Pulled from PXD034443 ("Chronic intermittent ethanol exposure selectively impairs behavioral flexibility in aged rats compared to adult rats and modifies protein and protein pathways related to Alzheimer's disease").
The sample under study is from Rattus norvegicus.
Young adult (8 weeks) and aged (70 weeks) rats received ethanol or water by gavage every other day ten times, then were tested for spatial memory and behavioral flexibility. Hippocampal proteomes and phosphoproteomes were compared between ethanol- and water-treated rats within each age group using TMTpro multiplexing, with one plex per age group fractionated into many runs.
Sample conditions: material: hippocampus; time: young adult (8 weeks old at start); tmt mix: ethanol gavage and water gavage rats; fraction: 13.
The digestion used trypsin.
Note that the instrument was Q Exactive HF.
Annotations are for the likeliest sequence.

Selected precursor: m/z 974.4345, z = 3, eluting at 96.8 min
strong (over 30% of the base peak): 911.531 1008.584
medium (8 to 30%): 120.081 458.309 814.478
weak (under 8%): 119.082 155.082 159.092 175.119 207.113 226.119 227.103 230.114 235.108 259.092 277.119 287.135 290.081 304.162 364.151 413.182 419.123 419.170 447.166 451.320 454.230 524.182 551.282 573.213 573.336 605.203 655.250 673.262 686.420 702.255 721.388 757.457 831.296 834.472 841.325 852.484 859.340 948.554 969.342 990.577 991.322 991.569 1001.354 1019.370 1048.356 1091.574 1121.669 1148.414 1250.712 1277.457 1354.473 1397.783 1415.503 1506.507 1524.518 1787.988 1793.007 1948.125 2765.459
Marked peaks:
m/z 175.119: y1+
m/z 458.309: y4+
m/z 573.336: y5+
m/z 686.420: y6+
m/z 757.457: y7+
m/z 814.478: y8+
m/z 911.531: y9+
m/z 1008.584: y10+
m/z 1121.669: y11+
m/z 1250.712: y12+
m/z 1397.783: y13+
m/z 230.114: b2+
m/z 287.135: b3+
m/z 447.166: b4+
m/z 673.262: b6+
m/z 859.340: b7+
m/z 1019.370: b8+
m/z 1148.414: b9+
m/z 1277.457: b10+
m/z 1524.518: b12+
m/z 990.577: y10-H2O+
m/z 655.250: b6-H2O+
m/z 841.325: b7-H2O+
m/z 1001.354: b8-H2O+
m/z 1506.507: b12-H2O+
m/z 419.170: a4+
m/z 155.082: int. PG
m/z 207.113: int. SF-CO
m/z 226.119: int. PGA
m/z 227.103: int. PE
m/z 235.108: int. SF
m/z 259.092: int. EE
m/z 277.119: int. FE
m/z 290.081: int. C[Carbamidomethyl]E
m/z 364.151: int. SFE
m/z 413.182: int. PEW
m/z 419.123: int. C[Carbamidomethyl]EE
m/z 454.230: int. PGALD
m/z 524.182: int. EC[Carbamidomethyl]SF
m/z 551.282: int. PPGALD
m/z 573.213: int. C[Carbamidomethyl]PEW
m/z 605.203: int. EWC[Carbamidomethyl]E
m/z 702.255: int. PEWC[Carbamidomethyl]E
m/z 831.296: int. PEWC[Carbamidomethyl]EE
m/z 120.081: immonium F
m/z 159.092: immonium W
Peptide: TQGC[Carbamidomethyl]PEWC[Carbamidomethyl]EEC[Carbamidomethyl]SFELPPGALDGLLR
Confidence: very high, 99%
PTMs: carbamidomethylation on C4, carbamidomethylation on C8 and carbamidomethylation on C11 | Calculated mass: 2920.2830 Da | Intensity explained: 89% | Bond coverage: 19 of 24 | Source protein: Rab11 family-interacting protein 5 (Rab11fip5, A0A0G2K1W1) | Residues: 63-87 | Species: Rattus norvegicus | Neutral mass: 2920.282 Da | Order not shown by the fragments: T1-Q2, P5-E6, C11-S12, G22-L24